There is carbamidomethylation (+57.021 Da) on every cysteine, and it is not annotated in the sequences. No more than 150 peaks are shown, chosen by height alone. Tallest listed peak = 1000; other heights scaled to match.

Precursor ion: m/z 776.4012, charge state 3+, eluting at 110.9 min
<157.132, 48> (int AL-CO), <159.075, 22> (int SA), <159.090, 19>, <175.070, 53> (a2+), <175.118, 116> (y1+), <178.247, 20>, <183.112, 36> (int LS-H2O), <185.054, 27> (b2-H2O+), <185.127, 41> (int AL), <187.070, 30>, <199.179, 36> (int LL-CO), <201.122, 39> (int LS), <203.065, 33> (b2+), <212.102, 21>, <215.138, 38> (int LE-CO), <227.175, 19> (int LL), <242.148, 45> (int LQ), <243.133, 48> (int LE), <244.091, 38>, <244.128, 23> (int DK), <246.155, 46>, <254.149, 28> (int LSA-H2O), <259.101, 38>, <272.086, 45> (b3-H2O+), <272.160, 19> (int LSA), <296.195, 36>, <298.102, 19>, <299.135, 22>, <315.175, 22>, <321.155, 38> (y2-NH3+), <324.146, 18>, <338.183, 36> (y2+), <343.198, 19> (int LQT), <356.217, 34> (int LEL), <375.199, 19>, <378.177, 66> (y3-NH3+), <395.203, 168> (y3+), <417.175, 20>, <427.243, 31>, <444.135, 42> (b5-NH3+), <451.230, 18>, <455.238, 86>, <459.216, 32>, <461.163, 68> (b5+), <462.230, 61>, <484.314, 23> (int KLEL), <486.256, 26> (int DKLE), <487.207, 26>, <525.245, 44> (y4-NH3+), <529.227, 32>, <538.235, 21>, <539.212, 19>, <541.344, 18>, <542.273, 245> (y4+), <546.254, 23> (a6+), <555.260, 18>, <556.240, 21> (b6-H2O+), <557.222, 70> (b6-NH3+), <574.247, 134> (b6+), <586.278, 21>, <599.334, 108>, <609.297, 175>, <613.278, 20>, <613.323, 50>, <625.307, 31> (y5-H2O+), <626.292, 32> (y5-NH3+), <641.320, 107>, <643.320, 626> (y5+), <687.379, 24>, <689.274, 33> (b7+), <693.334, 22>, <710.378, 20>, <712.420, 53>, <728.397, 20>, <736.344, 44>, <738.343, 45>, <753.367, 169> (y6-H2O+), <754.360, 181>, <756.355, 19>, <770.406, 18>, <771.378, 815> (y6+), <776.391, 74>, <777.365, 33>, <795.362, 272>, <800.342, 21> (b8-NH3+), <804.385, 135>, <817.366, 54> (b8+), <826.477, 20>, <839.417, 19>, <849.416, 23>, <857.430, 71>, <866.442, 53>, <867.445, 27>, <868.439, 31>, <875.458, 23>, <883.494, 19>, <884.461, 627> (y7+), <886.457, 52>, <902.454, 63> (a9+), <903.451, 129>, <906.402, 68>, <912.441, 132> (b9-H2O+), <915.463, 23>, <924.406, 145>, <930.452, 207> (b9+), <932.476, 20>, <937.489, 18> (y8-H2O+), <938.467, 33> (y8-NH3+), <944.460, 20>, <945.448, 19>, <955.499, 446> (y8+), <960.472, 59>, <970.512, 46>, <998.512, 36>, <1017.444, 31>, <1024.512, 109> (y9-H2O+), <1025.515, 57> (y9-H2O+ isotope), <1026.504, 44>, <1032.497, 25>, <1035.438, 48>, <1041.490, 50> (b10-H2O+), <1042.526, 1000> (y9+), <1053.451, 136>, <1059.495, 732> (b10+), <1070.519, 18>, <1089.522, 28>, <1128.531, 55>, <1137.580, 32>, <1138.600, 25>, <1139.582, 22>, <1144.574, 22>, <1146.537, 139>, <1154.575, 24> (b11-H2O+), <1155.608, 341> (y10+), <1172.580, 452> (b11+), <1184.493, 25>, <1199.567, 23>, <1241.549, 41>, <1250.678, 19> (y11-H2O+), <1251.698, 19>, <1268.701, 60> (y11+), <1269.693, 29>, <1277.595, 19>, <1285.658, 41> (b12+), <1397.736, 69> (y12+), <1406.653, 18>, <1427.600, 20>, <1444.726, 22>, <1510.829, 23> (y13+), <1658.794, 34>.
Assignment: DSSGNIDKLELLSALQTFGYR
Chance of being right: 0.99
Other candidates: n/a
Modified residues: none
Elemental formula: C102H163N27O35
Calculated mass: 2326.1805 Da
Error: +0.5 ppm
Intensity explained: 67%
Cleavages seen: 17 of 20
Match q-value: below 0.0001
Neutral mass: 2326.182 Da
Probably co-isolated: AFVHWYVGEGMEEGEFSEAR/3 at m/z 777.34, with y2+ 246.155, y3+ 375.199, b4+ 455.238, y4+ 462.230, y5+ 609.297, b5+ 641.320, y6+ 738.343, y7+ 795.362, b6+ 804.385, b7+ 903.451, y8+ 924.406, b8+ 960.472, y9+ 1053.451, b10+ 1146.537, y10+ 1184.493

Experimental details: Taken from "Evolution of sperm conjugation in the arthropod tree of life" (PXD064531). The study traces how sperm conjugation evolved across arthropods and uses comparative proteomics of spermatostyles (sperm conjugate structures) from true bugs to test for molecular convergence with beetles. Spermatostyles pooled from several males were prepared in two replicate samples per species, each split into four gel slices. Proteins were subjected to digestion with trypsin. Recorded on Orbitrap Fusion Lumos.